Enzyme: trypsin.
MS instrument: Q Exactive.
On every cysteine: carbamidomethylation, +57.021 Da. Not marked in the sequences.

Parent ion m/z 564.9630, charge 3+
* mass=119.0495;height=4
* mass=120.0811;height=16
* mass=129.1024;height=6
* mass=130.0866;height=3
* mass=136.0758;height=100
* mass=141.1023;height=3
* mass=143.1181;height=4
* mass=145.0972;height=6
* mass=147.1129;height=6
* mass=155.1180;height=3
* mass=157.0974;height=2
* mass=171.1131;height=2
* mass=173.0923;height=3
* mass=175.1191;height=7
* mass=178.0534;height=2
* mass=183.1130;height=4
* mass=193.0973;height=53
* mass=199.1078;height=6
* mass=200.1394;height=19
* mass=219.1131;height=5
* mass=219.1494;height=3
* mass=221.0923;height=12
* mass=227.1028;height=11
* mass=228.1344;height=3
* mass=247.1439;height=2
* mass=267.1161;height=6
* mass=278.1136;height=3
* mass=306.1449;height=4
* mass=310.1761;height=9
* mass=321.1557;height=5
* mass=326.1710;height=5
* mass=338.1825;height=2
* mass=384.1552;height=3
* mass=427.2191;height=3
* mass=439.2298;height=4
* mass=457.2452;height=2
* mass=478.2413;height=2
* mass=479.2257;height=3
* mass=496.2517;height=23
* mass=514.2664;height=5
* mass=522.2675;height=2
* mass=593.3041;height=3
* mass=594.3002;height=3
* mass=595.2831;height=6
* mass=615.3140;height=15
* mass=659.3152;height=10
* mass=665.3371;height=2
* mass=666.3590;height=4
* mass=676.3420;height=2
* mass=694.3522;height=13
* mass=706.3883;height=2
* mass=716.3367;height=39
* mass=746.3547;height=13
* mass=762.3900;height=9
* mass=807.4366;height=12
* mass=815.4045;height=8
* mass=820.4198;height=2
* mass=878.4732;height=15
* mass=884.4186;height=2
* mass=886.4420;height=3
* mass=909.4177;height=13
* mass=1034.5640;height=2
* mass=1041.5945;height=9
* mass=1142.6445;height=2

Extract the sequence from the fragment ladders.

A precursor at m/z 564.9630 with charge 3+ means a neutral mass of 1691.867 Da.

From a start of water plus a proton (19.018), the y ions read from the C-terminal end:
y1 175.1191: +156.1013 = R
y2 338.1825: +163.0634 = Y
y3 439.2298: +101.0473 = T
y4 496.2517: +57.0219 = G
y5 659.3152: +163.0635 = Y
y6 716.3367: +57.0215 = G
y7 815.4045: +99.0678 = V
y8 886.4420: +71.0375 = A
The gap from the last y ion to the whole peptide (MH+) is 806.43, which corresponds to a gap, not read here

Starting from a proton (1.007), the b series reads from the N-terminus:
b2 173.0923: +172.0850 = a gap (could be A + T, in either order)
b? 595.2831: +422.1908 = a gap, not read here
b? 694.3522: +99.0691 = V
b? 807.4366: +113.0844 = L/I
b? 878.4732: +71.0366 = A
b? 1034.5640: +156.0908 = a gap (could be R, or G + V, in either order)

What the steps support is {172.0850}{422.1908}VLAVGYGTYR; they leave the rest open. I and L are not distinguished.

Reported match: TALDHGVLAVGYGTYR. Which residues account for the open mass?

TA accounts for the 172.0850 gap (calc. 172.085).
LDHG accounts for the 422.1908 gap (calc. 422.191).
Whole peptide: calculated 1691.863 Da, measured 1691.867.

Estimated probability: 0.99
Fragment annotation: 175.1191 y1 +R; 338.1825 y2 +Y; 439.2298 y3 +T; 496.2517 y4 +G; 659.3152 y5 +Y; 716.3367 y6 +G; 815.4045 y7 +V; 886.4420 y8 +A; 173.0923 b2 +TA; 595.2831 b6; 694.3522 b7 +V; 807.4366 b8 +L; 878.4732 b9 +A; 1034.5640 b11 +VG; 321.1557 y2-NH3; 478.2413 y4-H2O; 479.2257 y4-NH3; 676.3420 b7-H2O; 145.0972 a2; 666.3590 a7; 129.1024 GV-CO internal; 143.1181 AV-CO internal; 157.0974 GV internal; 171.1131 AV internal; 193.0973 GY-CO internal; 221.0923 GY internal; 228.1344 AVG internal; 278.1136 GYG internal; 136.0758 imm Y